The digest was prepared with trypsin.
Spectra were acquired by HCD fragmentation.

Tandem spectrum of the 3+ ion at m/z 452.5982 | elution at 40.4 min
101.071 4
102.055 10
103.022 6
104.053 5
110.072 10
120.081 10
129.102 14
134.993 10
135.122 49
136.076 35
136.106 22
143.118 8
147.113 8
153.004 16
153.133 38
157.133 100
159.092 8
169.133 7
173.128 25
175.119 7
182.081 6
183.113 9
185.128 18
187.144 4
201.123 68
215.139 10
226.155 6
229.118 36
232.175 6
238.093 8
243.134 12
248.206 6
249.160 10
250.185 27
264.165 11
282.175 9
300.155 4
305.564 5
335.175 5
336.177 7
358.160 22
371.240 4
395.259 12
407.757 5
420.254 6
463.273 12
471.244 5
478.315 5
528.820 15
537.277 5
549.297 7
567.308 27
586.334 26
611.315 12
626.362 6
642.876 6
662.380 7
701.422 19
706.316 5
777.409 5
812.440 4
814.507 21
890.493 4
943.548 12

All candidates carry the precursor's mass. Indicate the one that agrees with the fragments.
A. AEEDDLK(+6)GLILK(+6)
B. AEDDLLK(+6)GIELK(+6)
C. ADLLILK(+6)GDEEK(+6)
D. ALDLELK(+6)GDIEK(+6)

ALDLELK(+6)GDIEK(+6), option D. Looking at matched b and y ions, we get 2 for A, 3 for B, 6 for C and 13 for D.

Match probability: 99%
Ions assigned: 102.055: Imm-E, 135.122: y1-H2O, 136.106: y1-NH3, 153.133: y1, 157.133: a2, 185.128: b2, 264.165: y2-H2O, 282.175: y2, 300.155: b3, 358.160: DLE internal, 395.259: y3, 407.757: y7^2, 420.254: LK(+6)GD internal, 463.273: y8-H2O^2, 471.244: LDLE internal, 528.820: y9^2, 549.297: y5-H2O, 567.308: y5, 586.334: y10^2, 642.876: y11^2, 701.422: y6, 814.507: y7, 943.548: y8